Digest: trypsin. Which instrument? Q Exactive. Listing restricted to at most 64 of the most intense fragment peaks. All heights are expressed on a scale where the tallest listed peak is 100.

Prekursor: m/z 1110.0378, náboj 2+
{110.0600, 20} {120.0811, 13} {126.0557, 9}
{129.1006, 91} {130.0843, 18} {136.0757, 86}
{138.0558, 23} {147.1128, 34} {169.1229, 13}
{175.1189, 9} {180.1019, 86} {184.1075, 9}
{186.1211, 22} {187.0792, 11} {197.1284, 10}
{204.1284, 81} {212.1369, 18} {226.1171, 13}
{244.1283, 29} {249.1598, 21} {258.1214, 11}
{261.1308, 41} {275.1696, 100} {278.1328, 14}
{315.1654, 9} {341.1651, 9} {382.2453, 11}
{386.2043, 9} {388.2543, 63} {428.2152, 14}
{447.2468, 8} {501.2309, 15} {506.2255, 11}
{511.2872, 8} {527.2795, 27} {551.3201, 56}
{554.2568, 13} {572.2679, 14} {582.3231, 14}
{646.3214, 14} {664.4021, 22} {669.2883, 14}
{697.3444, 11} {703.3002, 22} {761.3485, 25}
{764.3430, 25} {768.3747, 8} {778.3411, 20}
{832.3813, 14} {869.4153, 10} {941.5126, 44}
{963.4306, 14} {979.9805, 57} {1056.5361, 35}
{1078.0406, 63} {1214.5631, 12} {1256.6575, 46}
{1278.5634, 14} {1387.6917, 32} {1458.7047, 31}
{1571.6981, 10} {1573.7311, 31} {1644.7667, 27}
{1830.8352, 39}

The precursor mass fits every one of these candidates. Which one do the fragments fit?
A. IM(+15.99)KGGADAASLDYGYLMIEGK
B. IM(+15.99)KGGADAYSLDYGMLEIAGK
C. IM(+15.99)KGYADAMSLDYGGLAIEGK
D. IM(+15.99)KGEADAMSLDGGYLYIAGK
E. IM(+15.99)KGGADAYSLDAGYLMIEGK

IM(+15.99)KGEADAMSLDGGYLYIAGK, candidate D. b and y ions matched: 4 for A, 6 for B, 4 for C, 21 for D and 4 for E.

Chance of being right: 99%
Peaks accounted for: 129.1006 -> y1-H2O, 130.0843 -> y1-NH3, 136.0757 -> immonium Y, 147.1128 -> y1, 197.1284 -> b2-CH4SO, 261.1308 -> b2, 275.1696 -> y3, 315.1654 -> int(KGE), 382.2453 -> b4-CH4SO, 386.2043 -> int(KGEA), 388.2543 -> y4, 511.2872 -> b5-CH4SO, 551.3201 -> y5, 582.3231 -> b6-CH4SO, 646.3214 -> b6, 664.4021 -> y6, 761.3485 -> b7, 778.3411 -> b15^2+, 832.3813 -> b8, 941.5126 -> y9, 963.4306 -> b9, 979.9805 -> y19^2+, 1056.5361 -> y10, 1078.0406 -> p-CH4SO^2+, 1214.5631 -> b12-CH4SO, 1256.6575 -> y12, 1278.5634 -> b12, 1387.6917 -> y13, 1458.7047 -> y14, 1573.7311 -> y15, 1644.7667 -> y16, 1830.8352 -> y18